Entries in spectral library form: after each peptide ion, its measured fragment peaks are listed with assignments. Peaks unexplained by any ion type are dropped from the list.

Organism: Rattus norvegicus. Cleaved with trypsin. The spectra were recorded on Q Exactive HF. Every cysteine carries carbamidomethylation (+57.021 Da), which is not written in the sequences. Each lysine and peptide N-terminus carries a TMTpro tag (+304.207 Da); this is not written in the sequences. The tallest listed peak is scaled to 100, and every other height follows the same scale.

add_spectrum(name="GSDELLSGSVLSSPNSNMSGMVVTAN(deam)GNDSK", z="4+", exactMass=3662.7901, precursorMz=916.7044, moz=[201.123, 212.103, 305.215, 413.178, 451.320, 538.352, 544.219, 564.296, 631.250, 653.380, 693.338, 767.422, 788.410, 806.422, 824.444, 919.505, 939.470, 988.527, 1006.538, 1010.507, 1045.550, 1063.558, 1111.557, 1132.581, 1150.591, 1210.624, 1231.651, 1249.663, 1309.695, 1362.746, 1497.757, 1584.786], relInt=[4, 4, 7, 4, 21, 24, 5, 5, 4, 12, 33, 8, 4, 100, 34, 76, 25, 10, 32, 21, 15, 7, 36, 53, 22, 21, 21, 11, 8, 12, 5, 6], annotation=["int(LS)", "int(PN)", "whole tag", "int(PNSN)", "y1", "y2", "int(PNSNM)", "b3", "int(PNSNMS)", "y3", "b4", "y4", "b5-H2O", "b5", "y5", "b6", "y6", "b7-H2O", "b7", "y7", "b8-H2O", "b8", "y8", "b9-H2O", "b9", "y9", "b10-H2O", "b10", "y10", "b11", "y12", "y13"])
Certainty: very high